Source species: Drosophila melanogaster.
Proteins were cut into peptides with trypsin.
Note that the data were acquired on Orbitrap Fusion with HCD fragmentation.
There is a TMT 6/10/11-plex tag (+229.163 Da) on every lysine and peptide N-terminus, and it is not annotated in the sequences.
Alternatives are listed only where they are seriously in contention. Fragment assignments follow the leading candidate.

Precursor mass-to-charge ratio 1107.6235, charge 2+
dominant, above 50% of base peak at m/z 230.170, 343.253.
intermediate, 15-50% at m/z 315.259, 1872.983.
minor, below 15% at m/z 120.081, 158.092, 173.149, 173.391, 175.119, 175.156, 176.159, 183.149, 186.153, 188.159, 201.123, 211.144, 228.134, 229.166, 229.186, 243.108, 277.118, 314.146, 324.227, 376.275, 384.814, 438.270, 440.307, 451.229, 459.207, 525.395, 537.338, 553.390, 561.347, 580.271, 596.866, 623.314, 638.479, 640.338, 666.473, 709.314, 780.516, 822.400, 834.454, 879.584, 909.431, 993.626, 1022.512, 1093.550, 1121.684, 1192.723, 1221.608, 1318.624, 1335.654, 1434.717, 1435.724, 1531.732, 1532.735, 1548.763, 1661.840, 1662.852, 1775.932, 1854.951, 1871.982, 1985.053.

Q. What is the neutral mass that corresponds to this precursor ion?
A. 2213.232 Da, i.e. (m/z − 1.00728) × 2.

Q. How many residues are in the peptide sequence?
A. 17 residues.

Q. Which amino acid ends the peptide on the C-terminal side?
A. Arginine, i.e. R.

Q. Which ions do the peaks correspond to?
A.
- 230.170: tag ion
- 343.253: b1
- 315.259: a1
- 1872.983: y16 13C
- 553.390: b3
- 175.119: y1
- 780.516: b5
- 1871.982: y16
- 211.144: int(PL)
- 183.149: int(PL-CO)
- 580.271: y4
- 1548.763: y13
- 451.229: y3
- 1335.654: y11
- 1093.550: y9
- 666.473: b4
- 525.395: a3
- 909.431: y7
- 879.584: b6
- 1435.724: y12 13C
- 438.270: int(PLLN)
- 440.307: b2
- 537.338: int(PLLNV)
- 1662.852: y14 13C
- 1022.512: y8
- 1661.840: y14
- 1434.717: y12
- 1221.608: y10
- 324.227: int(PLL)
- 228.134: int(LN)
- 709.314: y5
- 1318.624: y11-NH3
- 1121.684: b8
- 993.626: b7
- 1854.951: y16-NH3
- 277.118: int(EF)
- 158.092: y1-NH3
- 120.081: imm. F
- 1532.735: y13-NH3 13C
- 822.400: y6
- 201.123: int(LS)
- 314.146: int(NQA)
- 1531.732: y13-NH3
- 638.479: a4
- 243.108: int(NQ)
- 1192.723: b9
- 459.207: int(SLEE)

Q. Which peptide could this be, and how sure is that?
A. LPLLNVNQALSLEEFER
Match confidence: firm, 99%
Other possibilities: none found

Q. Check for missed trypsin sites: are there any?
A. None present.

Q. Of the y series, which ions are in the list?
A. y1, y3, y4, y5, y6, y7, y8, y9, y10, y11, y12, y13, y14 and y16.